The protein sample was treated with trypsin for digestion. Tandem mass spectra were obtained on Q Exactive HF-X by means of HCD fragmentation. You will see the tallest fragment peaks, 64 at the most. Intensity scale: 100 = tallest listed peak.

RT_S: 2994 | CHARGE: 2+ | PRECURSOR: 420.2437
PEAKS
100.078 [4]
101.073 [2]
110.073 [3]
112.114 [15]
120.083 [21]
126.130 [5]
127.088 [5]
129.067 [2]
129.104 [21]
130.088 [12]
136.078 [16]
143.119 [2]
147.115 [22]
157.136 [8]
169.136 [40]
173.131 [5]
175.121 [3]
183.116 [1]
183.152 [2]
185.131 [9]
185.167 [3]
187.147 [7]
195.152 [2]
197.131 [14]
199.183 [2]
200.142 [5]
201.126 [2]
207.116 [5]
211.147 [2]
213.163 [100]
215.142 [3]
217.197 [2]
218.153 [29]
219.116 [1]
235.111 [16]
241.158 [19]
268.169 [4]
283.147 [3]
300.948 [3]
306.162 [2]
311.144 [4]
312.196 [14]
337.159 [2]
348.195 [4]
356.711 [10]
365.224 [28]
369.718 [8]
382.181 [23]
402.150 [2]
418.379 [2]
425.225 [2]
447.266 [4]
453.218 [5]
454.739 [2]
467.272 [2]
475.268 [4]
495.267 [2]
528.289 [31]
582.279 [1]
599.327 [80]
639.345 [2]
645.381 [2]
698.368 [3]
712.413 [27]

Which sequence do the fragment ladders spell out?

In neutral form, the 2+ precursor at m/z 420.2437 has a mass of 838.473 Da.

We read the y series from the C-terminus, starting from water plus a proton (19.018):
y1 147.115: +128.097 = K
y2 218.153: +71.038 = A
y3 365.224: +147.071 = F
y4 528.289: +163.065 = Y
y5 599.327: +71.038 = A
y6 712.413: +113.086 = L/I
From: last y ion; to: whole peptide (MH+); difference: 127.07 = T with the terminal +26.02

Start at 1.007 (a proton) and follow the b series from the N-terminus:
b? 241.158: +240.151 = residues not identified by this step
b? 312.196: +71.038 = A

We match the spectrum to [+26.0157]-TLAYFAK, calculated mass 838.459 Da. Telling L from I takes more than these masses.

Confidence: 0.85
Peak labels: 147.115 y(1), 218.153 y(2), 365.224 y(3), 528.289 y(4), 599.327 y(5), 712.413 y(6), 356.711 y(6) 2+, 241.158 b(2), 312.196 b(3), 129.104 y(1)-H2O, 130.088 y(1)-NH3, 200.142 y(2)-H2O, 201.126 y(2)-NH3, 348.195 y(3)-NH3, 100.078 a(1), 213.163 a(2), 157.136 int. LA-CO, 185.131 int. LA, 207.116 int. AY-CO, 219.116 int. FA, 235.111 int. AY, 283.147 int. YF-CO, 311.144 int. YF, 382.181 int. AYF, 453.218 int. AYFA, 495.267 int. LAYF, 120.083 immonium F, 136.078 immonium Y